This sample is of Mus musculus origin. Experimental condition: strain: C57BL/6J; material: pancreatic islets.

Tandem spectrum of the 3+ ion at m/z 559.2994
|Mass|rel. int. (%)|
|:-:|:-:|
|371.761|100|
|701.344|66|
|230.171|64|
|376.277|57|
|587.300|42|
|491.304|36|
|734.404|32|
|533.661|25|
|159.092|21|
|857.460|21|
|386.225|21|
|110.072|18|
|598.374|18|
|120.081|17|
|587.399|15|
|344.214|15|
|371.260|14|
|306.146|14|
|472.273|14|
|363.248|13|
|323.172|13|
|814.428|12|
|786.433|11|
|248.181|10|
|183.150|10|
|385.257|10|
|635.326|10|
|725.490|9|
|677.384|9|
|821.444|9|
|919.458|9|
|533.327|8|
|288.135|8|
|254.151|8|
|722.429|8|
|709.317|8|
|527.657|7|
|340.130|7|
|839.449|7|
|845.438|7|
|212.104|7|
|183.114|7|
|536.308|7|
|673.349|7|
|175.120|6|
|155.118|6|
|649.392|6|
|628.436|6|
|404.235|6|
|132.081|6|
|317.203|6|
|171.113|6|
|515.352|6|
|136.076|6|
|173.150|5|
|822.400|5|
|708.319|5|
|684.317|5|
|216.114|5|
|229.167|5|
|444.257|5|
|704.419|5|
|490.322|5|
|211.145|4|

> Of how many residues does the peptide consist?
Residues: 10.

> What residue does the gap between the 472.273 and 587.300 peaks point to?
Between the peaks lies a gap of 115.027, matching aspartate (D), for which the residue mass is 115.027.

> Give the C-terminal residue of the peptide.
That is lysine (K).

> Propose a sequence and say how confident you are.
1) [TMT6plex]-NQDNLQGWN[Deamidated]K[TMT6plex] (confidence 99%)

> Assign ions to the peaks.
[(159.092, "immonium W"), (230.171, "whole tag"), (344.214, "b1"), (376.277, "y1"), (472.273, "b2"), (491.304, "y2"), (587.300, "b3"), (673.349, "a4"), (677.384, "y3"), (684.317, "b4-NH3"), (701.344, "b4"), (734.404, "y4"), (786.433, "a5"), (814.428, "b5"), (845.438, "y5-NH3")]

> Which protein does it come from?
UMP-CMP kinase (Cmpk1, Q9DBP5), residues 97 to 106.